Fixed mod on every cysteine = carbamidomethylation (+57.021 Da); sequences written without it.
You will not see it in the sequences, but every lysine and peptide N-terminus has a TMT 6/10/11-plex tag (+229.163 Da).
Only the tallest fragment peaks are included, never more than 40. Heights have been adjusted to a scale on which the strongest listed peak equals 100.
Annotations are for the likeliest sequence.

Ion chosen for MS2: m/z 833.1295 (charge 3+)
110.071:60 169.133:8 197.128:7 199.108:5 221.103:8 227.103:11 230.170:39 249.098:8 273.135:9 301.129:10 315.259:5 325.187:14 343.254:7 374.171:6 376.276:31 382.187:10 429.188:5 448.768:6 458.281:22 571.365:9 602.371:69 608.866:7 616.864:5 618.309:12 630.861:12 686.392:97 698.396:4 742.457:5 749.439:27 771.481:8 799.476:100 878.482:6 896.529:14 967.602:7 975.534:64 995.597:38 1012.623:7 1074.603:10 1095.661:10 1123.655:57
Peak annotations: y1 = 376.276, y3 = 602.371, y4 = 749.439, y5 = 878.482, y6 = 975.534, y7 = 1074.603, b1 = 343.254, b2 = 458.281, b3 = 571.365, b4 = 686.392, b5 = 799.476, b6 = 896.529, b7 = 995.597, b8 = 1123.655, b9^2 = 630.861, a1 = 315.259, a5 = 771.481, a7 = 967.602, a8 = 1095.661, int. PV-CO = 169.133, int. PV = 197.128, int. PE-CO = 199.108, int. PE = 227.103, int. HY-CO = 273.135, int. HY = 301.129, int. PVQ = 325.187, int. PEF = 374.171, int. QHY = 429.188, imm H = 110.071, intact tag = 230.170
Best hit: LDLDLPVQHYVPEFPEK
Conf.: very high
Chemical formula: C112[13C]8H183N23[15N]2O32 | Theoretical neutral mass: 2496.3670 Da | Precursor error: -0.1 ppm | Bond coverage: 15 of 16 | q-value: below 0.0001 | Source protein: Serine beta-lactamase-like protein LACTB, mitochondrial (Lactb, Q9EP89) | Residues whose order the peaks leave open: P15-E16

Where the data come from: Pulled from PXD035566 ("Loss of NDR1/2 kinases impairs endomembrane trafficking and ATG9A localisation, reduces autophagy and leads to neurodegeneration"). The sample under study is from Mus musculus. Digestion enzyme: trypsin. Instrument: Orbitrap Eclipse; fragmentation: HCD.